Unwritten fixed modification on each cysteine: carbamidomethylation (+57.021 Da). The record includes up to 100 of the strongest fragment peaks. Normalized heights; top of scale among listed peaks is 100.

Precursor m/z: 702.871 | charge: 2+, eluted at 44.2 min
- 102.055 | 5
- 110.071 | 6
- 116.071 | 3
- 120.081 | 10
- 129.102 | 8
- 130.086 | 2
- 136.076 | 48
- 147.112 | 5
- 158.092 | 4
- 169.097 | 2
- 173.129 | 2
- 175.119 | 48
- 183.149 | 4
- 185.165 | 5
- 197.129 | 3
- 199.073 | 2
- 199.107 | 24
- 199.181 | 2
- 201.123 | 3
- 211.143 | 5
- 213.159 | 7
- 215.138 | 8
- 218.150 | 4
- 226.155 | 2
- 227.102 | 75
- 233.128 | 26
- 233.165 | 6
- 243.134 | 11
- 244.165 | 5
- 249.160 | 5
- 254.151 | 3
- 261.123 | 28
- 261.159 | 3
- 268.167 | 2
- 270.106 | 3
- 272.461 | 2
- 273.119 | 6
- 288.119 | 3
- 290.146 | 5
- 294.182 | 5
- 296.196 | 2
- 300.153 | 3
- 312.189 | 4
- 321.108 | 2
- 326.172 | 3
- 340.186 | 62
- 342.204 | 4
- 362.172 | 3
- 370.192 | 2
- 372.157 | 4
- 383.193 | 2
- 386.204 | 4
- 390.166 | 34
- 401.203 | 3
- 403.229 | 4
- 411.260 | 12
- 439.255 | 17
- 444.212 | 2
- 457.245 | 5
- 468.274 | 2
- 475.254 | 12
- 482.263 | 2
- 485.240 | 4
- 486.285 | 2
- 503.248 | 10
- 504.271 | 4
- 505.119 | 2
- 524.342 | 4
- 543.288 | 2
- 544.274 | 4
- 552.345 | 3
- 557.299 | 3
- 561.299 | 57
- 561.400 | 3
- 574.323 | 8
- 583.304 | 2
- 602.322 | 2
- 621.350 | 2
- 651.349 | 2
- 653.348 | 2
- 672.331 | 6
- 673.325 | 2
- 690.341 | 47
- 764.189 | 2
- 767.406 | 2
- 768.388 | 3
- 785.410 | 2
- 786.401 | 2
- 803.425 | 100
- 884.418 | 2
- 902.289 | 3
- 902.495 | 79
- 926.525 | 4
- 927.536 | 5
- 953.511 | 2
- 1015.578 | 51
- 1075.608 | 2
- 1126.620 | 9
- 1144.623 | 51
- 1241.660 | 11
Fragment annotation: y1+ = 175.119 | y2+ = 290.146 | y3+ = 403.229 | y5+ = 561.299 | y6+ = 690.341 | y7+ = 803.425 | y8+ = 902.495 | y9+ = 1015.578 | y10+ = 1144.623 | b2+ = 261.123 | b3+ = 390.166 | b4+ = 503.248 | b5+ = 602.322 | y1-NH3+ = 158.092 | y2-NH3+ = 273.119 | y3-NH3+ = 386.204 | y5-H2O+ = 543.288 | y5-NH3+ = 544.274 | y6-H2O+ = 672.331 | y7-H2O+ = 785.410 | y7-NH3+ = 786.401 | b3-H2O+ = 372.157 | b4-H2O+ = 485.240 | a2+ = 233.128 | a3+ = 362.172 | a4+ = 475.254 | a5+ = 574.323 | int. LV-CO = 185.165 | int. TL-H2O = 197.129 | int. PE-CO = 199.107 | int. LV = 213.159 | int. TL = 215.138 | int. PE = 227.102 | int. EL = 243.134 | int. EGT-H2O = 270.106 | int. EGT = 288.119 | int. LEG = 300.153 | int. PEL = 340.186 | int. ELV = 342.204 | int. LEGT = 401.203 | int. PELV = 439.255 | E immonium = 102.055 | Y immonium = 136.076
Putative peptide: YPELVLEGTLDR
Conf.: 0.99
Close rivals: none close
Elemental formula: C63H101N15O21 | Calculated mass: 1403.7296 Da | Share of listed intensity explained: 81%

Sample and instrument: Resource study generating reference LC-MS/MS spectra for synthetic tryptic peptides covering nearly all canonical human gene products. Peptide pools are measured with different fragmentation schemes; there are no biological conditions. Sample details: run type: standard. Fragmentation | HCD. Material: synthetic peptides.